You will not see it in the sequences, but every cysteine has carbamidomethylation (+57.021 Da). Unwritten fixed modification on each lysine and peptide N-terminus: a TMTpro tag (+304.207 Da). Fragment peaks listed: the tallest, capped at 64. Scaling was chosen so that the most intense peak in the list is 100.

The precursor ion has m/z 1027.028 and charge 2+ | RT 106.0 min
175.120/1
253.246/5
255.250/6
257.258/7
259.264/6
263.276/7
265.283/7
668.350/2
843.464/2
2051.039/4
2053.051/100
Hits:
1. YEAPQTTDGLAGALDAR (prob. 0.60)
What each peak is:
m/z 175.12: y1
m/z 843.46: y9
m/z 668.35: b3
m/z 2053.05: parent

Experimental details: The sample was prepared from Cricetulus griseus. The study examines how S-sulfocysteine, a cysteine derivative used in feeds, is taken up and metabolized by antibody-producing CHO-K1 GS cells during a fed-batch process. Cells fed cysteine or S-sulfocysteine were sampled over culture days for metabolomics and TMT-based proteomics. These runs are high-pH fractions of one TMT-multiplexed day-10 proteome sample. Conditions of this sample: run type: fraction series; strain: CHO-K1 GS; material: cells; extract: tryptic peptides, high pH reversed-phase fraction; fraction: fraction 2. Digestion was done with trypsin. The instrument used was timsTOF Pro.